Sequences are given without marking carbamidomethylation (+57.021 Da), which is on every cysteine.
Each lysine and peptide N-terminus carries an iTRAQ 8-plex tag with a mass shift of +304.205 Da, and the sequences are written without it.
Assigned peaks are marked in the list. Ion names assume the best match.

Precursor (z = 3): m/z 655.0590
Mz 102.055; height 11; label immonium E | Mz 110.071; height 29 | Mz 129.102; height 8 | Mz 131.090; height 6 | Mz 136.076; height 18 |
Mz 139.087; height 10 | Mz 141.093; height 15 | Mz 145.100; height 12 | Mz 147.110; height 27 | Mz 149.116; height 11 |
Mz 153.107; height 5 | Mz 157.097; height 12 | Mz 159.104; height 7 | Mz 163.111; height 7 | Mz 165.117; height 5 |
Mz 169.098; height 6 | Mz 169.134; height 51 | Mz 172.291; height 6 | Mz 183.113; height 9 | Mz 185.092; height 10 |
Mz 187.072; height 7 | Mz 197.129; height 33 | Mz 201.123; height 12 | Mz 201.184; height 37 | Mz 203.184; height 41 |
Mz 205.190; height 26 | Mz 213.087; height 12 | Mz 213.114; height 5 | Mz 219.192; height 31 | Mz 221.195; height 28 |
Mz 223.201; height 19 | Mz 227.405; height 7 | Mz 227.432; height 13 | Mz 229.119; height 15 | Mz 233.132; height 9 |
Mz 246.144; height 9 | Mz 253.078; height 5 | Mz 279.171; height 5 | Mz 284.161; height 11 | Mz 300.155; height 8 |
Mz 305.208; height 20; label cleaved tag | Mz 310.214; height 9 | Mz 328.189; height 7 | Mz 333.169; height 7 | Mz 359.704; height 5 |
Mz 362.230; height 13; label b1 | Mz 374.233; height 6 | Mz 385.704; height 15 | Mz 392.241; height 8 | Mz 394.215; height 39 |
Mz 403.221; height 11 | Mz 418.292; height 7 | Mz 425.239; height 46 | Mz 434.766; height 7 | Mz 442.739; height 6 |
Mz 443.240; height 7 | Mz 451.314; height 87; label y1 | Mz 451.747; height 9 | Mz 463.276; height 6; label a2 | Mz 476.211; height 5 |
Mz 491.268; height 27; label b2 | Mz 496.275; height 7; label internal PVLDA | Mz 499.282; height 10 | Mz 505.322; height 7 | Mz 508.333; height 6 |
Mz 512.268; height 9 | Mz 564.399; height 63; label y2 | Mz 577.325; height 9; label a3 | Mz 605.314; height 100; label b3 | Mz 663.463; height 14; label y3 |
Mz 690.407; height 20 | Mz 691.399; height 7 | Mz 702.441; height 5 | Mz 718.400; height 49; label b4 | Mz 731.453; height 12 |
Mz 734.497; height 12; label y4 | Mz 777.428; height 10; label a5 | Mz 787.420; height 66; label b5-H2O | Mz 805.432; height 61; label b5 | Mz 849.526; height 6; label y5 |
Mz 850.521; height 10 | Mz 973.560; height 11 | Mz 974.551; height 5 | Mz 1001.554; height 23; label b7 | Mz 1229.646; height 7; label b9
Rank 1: GENISPVLDAVLK (high)
Modified residues: only the fixed ones
Elemental formula: C74[13C]14H151N21[15N]2O26
Monoisotopic mass: 1962.1611 Da
Precursor error: -3.0 ppm
Precursor neutral mass: 1962.155 Da

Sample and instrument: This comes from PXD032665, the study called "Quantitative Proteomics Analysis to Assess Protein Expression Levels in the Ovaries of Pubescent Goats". Source species: Capra hircus. Sample conditions: strain: Anhui white goat; material: ovary; itraq mix: prepubertal and pubertal ovaries. The protease here was trypsin. Instrument | Q Exactive HF.